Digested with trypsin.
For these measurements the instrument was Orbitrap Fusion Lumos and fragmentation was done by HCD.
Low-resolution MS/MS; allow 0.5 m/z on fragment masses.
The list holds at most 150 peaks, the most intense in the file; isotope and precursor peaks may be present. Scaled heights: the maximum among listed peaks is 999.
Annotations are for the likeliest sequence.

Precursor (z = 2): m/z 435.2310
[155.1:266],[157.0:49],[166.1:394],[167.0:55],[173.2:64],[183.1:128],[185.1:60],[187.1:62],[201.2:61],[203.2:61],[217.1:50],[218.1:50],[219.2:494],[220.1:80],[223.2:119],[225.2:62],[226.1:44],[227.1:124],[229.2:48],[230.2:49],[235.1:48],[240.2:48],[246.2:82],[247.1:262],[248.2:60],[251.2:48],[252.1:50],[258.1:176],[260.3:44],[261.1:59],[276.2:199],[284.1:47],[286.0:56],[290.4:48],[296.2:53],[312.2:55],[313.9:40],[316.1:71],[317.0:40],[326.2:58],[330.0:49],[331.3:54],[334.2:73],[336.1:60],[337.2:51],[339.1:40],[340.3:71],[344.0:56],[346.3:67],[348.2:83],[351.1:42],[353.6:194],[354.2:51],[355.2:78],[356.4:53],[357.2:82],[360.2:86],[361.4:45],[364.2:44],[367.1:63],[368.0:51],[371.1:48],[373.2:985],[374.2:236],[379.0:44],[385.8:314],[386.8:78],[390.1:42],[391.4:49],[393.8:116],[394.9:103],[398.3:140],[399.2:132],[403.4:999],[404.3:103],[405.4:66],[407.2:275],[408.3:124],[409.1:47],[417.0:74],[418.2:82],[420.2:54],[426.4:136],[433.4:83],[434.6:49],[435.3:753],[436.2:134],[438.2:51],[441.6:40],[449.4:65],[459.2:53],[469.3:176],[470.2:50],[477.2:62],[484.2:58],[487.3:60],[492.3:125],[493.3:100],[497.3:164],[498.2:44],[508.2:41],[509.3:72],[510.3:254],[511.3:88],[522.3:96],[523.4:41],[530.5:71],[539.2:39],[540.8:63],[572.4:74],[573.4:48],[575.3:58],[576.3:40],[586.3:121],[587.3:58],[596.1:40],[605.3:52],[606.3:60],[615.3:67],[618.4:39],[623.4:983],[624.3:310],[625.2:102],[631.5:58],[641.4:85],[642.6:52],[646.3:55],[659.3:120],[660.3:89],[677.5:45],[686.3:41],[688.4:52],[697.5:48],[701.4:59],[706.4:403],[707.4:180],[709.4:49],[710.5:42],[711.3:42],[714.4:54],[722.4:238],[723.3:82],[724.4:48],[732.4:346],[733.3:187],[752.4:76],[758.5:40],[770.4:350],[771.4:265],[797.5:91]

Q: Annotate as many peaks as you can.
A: y3 (373.2), y5 (623.4), a2 (219.2), y6 (770.4), y6++ (385.8), y5 iso1 (624.3), b2 (247.1), y4 (510.3), y3 iso1 (374.2), y2 (276.2), b4 (497.3), prec-H2O++ (426.4), y4-H2O (492.3), y4 iso1 (511.3), b3 (360.2), y6-H2O (752.4), b4 iso1 (498.2)

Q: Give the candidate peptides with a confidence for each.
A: VM[Oxidation]LHPEK (0.99)

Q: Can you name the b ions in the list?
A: b2, b3 and b4.

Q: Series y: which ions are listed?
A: y2, y3, y4, y5 and y6.

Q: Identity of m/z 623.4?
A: The identity of the m/z 623.4 peak is y5: the last 5 residues (LHPEK), charge 1+.

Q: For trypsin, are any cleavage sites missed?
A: The peptide contains none.